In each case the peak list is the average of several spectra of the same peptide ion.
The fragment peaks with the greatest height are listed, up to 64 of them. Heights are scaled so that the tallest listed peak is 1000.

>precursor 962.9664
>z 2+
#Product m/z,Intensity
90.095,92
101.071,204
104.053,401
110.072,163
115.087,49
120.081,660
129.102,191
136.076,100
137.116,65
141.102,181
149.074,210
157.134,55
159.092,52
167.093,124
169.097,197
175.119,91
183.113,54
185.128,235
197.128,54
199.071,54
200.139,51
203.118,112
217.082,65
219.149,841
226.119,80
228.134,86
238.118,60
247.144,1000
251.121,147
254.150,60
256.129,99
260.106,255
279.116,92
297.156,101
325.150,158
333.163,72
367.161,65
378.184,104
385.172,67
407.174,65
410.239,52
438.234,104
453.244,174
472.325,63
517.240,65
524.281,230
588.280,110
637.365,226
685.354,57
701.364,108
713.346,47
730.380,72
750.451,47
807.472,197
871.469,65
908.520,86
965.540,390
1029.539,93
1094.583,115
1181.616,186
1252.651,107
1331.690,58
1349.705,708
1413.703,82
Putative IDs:
1. VFMQPASEGTGIIAGGAM[Oxidation]R[Oxidation], probability 60%
2. anything else, probability 40%
Identified fragments: b2 at 247.144; b3 at 378.184; b13 at 1331.690; y15-H2O^2 at 701.364; a2 at 219.149; int PAS-H2O at 238.118; int PAS at 256.129; int QPA at 297.156; int PASE at 385.172; int FMQ at 407.174; imm(Q) at 101.071; imm(M) at 104.053; imm(F) at 120.081

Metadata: Sample species: Escherichia coli. Fragmentation type: HCD.